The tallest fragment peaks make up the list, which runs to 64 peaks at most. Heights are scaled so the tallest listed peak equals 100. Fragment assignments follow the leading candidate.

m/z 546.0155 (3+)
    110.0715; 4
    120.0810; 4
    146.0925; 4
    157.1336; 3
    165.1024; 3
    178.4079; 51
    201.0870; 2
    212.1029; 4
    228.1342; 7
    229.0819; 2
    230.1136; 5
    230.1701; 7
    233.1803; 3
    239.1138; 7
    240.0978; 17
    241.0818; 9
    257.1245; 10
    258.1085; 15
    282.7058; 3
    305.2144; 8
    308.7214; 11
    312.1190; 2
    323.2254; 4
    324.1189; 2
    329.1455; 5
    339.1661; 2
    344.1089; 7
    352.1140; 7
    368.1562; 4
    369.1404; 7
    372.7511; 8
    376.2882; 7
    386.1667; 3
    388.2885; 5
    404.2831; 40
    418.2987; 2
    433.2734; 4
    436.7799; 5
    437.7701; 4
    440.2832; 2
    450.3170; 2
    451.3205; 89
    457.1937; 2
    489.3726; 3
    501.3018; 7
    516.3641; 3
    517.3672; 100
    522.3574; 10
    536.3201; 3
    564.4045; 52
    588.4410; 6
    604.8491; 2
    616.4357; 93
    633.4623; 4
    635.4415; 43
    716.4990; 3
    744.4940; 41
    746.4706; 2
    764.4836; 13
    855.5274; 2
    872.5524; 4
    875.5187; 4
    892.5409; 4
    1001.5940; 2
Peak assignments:
  451.32 y1 +K(tmtpro)
  564.40 y2 +L
  282.71 y2(2+)
  635.44 y3 +A
  764.48 y4 +E
  892.54 y5 +Q
  404.28 b1 +(tmtpro)-V
  517.37 b2 +L
  616.44 b3 +V
  744.49 b4 +Q
  872.55 b5 +Q
  1001.59 b6 +E
  746.47 y4-H2O
  875.52 y5-NH3
  437.77 y5-H2O(2+)
  855.53 b5-NH3
  376.29 a1
  489.37 a2
  588.44 a3
  716.50 a4
  201.09 int(EA)
  228.13 int(VQ)
  230.11 int(QE-CO)
  240.10 int(QE-H2O)
  257.12 int(QQ)
  258.11 int(QE)
  329.15 int(QEA)
  368.16 int(QQE-H2O)
  386.17 int(QQE)
  305.21 intact tag
Proposed peptides:
- (tmtpro)-VLVQQEALK(tmtpro) [confident, 99%]
Elemental formula: C62[13C]14H132N14[15N]4O20 | Theoretical neutral mass: 1635.0216 Da | Mass error: +1.9 ppm | Intensity explained: 75% | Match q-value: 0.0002 | Protein match: Branched-chain-amino-acid aminotransferase, mitochondrial (BCAT2, O15382) | Organism: Homo sapiens | Neutral mass: 1635.025 Da

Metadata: Biological source: Homo sapiens. Experimental condition: strain: HCT116; material: cell lysate; extract: soluble fraction after 48-58 °C heat gradient; multiplexed treatments: water control, O-acetyl-ADP-ribose, ADP-ribose, nicotinamide, NAD, AMP (1 mM each). Peptides were produced with trypsin as the protease. Which instrument and fragmentation? Orbitrap Fusion Lumos and HCD.